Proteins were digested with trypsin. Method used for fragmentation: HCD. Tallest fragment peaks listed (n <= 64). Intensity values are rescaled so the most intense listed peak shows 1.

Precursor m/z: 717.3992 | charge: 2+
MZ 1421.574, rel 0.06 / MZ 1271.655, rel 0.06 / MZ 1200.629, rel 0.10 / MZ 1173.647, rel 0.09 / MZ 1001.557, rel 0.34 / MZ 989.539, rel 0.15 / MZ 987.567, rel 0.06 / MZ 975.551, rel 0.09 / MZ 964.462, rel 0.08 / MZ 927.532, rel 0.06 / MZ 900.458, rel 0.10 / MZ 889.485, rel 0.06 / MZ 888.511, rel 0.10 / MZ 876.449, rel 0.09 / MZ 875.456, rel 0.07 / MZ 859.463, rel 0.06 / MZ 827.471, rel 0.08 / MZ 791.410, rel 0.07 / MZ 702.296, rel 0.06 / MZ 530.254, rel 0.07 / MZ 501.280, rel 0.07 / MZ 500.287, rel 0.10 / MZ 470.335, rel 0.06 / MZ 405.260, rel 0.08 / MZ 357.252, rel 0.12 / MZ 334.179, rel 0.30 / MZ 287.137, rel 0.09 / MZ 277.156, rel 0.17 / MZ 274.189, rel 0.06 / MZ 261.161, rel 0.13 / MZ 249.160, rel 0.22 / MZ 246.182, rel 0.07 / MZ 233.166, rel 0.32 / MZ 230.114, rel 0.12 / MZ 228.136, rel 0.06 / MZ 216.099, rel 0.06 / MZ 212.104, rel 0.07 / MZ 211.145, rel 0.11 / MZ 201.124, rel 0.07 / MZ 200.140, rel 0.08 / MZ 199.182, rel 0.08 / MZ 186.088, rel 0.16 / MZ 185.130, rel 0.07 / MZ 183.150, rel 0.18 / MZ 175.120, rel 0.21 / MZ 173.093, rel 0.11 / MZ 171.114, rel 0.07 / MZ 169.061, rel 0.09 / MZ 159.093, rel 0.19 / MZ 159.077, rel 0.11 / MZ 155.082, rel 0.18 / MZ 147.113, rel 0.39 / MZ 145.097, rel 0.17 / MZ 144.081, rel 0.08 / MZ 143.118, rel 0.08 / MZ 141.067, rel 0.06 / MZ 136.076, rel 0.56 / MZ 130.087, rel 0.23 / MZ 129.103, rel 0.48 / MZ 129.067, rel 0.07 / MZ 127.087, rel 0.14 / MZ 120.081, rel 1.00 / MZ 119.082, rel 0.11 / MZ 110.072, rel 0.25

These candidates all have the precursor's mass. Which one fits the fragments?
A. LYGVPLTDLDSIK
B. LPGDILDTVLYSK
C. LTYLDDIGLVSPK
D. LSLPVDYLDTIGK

A, that is, LYGVPLTDLDSIK. b and y ion matches: 7 for A, 3 for B, 1 for C and 2 for D.

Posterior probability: 99%
Assigned peaks: y(1)+ at 147.113 | y(7)+ at 791.410 | y(9)+ at 1001.557 | y(9)++ at 501.280 | b(2)+ at 277.156 | b(3)+ at 334.179 | b(8)+ at 859.463 | y(1)-H2O+ at 129.103 | y(1)-NH3+ at 130.087 | a(2)+ at 249.160 | imm(Y) at 136.076